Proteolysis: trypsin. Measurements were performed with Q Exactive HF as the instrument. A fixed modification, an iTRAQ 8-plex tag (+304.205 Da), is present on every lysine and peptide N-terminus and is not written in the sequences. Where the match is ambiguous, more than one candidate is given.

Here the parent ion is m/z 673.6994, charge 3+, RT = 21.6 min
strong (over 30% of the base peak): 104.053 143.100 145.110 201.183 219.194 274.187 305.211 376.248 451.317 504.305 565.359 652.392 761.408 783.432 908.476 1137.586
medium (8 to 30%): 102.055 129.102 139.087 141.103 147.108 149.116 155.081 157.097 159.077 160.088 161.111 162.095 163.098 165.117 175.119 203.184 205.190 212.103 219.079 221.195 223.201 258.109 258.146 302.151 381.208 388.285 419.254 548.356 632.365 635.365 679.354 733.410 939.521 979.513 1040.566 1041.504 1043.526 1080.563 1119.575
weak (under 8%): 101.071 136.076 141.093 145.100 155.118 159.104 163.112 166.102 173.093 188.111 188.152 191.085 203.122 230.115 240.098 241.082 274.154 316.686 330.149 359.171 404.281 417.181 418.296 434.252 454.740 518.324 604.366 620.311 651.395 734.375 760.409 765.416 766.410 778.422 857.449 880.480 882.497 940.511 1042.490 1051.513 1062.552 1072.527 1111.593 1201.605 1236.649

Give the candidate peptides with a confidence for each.
AQQEFATGVMSNK
Conf.: secure

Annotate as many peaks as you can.
101.071 (imm(Q)), 102.055 (imm(E)), 104.053 (imm(M)), 129.102 (GV-CO internal), 155.081 (AT-H2O internal), 157.097 (GV internal), 159.077 (TG internal), 173.093 (AT internal), 191.085 (MS-CO internal), 212.103 (ATG-H2O internal), 219.079 (MS internal), 230.115 (ATG internal), 240.098 (QE-H2O internal), 258.109 (QE internal), 258.146 (TGV internal), 305.211 (cleaved tag), 376.248 (b1), 451.317 (y1), 504.305 (b2), 565.359 (y2), 604.366 (a3), 632.365 (b3), 635.365 (y3-NH3), 652.392 (y3), 733.410 (a4), 761.408 (b4), 765.416 (y4-H2O), 766.410 (y4-NH3), 783.432 (y4), 880.480 (a5), 882.497 (y5), 908.476 (b5), 939.521 (y6), 979.513 (b6), 1040.566 (y7), 1062.552 (b7-H2O), 1080.563 (b7), 1119.575 (b8-H2O), 1137.586 (b8), 1236.649 (b9)

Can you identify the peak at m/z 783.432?
m/z 783.432 is labelled y4, which refers to the last 4 residues (MSNK), charge 1+.

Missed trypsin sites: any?
Missed cleavages: none.